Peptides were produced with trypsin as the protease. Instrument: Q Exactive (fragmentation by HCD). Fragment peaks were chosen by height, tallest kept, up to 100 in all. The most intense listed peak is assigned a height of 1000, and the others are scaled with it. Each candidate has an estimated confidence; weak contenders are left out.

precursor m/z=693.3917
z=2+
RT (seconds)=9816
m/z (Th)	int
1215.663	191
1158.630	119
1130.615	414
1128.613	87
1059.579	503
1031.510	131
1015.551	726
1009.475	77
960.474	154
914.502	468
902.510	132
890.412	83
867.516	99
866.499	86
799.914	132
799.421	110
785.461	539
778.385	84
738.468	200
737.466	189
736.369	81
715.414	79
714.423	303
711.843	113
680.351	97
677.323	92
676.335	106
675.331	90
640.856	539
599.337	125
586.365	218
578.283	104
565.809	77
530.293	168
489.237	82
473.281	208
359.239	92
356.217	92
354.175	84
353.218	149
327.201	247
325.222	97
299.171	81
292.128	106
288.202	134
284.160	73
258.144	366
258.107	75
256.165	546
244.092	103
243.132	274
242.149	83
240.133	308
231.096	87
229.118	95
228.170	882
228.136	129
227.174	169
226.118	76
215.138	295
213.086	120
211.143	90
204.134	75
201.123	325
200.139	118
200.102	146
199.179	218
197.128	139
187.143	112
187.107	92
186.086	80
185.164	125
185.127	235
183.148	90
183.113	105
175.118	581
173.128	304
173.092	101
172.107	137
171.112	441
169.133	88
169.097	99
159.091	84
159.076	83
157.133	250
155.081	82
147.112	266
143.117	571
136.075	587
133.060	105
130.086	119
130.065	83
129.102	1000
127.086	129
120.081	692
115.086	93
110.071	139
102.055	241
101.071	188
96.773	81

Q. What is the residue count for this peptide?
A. 13 residues in total.

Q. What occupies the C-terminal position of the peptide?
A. Arginine, i.e. R.

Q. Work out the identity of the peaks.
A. y(1) +R 175.118 | y(2) +I 288.202 | y(3) +A 359.239 | y(4) +N 473.281 | y(5) +L 586.365 | y(6) +Q 714.423 | y(7) +A 785.461 | y(8) +E 914.502 | y(9) +T 1015.551 | y(11) +SL 1215.663 | b(2) +GI 171.112 | b(3) +S 258.144 | y(11)-H2O++ 599.337 | b(3)-H2O 240.133 | b(4)-H2O 353.218 | a(2) 143.117 | internal LNA 299.171 | immonium Q 101.071 | immonium E 102.055

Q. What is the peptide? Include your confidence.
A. GISLTEAQLNAIR
ID confidence: 99%

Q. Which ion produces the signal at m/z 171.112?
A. The annotation at m/z 171.112 is b(2), which stands for the first 2 residues (GI), charge 1+.